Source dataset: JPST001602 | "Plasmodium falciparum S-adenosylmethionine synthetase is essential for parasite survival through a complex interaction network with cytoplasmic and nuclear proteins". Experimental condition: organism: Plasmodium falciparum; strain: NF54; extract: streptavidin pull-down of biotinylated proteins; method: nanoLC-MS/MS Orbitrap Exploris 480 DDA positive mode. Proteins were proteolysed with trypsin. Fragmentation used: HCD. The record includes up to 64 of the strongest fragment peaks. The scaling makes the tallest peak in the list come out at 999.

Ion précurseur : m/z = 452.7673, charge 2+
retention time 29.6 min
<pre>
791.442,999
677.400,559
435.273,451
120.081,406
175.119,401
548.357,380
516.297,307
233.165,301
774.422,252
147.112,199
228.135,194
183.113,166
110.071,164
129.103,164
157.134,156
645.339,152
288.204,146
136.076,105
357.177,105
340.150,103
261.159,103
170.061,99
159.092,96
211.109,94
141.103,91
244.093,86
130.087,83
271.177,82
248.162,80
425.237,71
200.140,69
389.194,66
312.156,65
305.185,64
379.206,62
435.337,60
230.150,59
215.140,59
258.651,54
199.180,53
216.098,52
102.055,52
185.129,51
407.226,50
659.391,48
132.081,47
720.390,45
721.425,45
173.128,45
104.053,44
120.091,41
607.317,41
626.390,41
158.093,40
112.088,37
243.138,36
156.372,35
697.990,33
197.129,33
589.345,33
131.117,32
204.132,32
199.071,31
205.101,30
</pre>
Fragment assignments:
- y6, 791.44
- y5, 677.40
- y3, 435.27
- imm. F, 120.08
- y1, 175.12
- y4, 548.36
- int. LF-CO, 233.17
- y6-NH3, 774.42
- b2, 228.14
- y2, 288.20
- b3, 357.18
- b3-NH3, 340.15
- int. LF, 261.16
- b2-NH3, 211.11
- int. NE, 244.09
- y2-NH3, 271.18
- a2, 200.14
- int. NE-CO, 216.10
- imm. E, 102.06
- y5-H2O, 659.39
- y1-NH3, 158.09
- imm. R-NH3, 112.09
Sequence: INELFLR
Confidence: 99%
Molecular formula: C42H69N11O11 | Mass error: +2.5 ppm | Intensity explained: 61% | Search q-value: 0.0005 | Measured neutral mass: 903.520 Da | Order not shown by the fragments: none